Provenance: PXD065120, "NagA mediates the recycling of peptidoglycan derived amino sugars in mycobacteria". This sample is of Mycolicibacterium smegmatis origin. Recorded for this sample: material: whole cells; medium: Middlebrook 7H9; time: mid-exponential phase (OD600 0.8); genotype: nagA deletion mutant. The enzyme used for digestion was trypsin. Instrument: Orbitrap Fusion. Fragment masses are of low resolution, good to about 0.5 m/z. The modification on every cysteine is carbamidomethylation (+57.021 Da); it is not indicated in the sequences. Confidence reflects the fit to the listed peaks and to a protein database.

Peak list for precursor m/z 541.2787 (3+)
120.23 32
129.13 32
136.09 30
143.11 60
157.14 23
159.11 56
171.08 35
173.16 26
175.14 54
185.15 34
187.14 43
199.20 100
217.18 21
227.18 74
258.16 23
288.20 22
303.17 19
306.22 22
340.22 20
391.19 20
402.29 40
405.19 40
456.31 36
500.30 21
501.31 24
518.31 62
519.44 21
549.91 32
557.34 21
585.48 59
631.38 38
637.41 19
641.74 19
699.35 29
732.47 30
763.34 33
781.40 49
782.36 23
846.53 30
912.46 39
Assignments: 175.14 y1 +R, 405.19 y3 +ET, 187.14 b2 +SV, 288.20 b3 +T, 173.16 b4²⁺ +G, 402.29 b5 +G, 157.14 y1-H2O, 258.16 y2-H2O, 501.31 y4-H2O, 159.11 a2
Top hit: SVTGGMVSTAIVNETR (very likely, 90%)
Modifications: none | Chemical formula: C66H116N20O25S | Intensity explained: 25% | Bonds covered: 6 of 15 | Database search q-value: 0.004 | Neutral mass: 1620.814 Da | Residues whose order the peaks leave open: S1-V2, M6-N13, E14-T15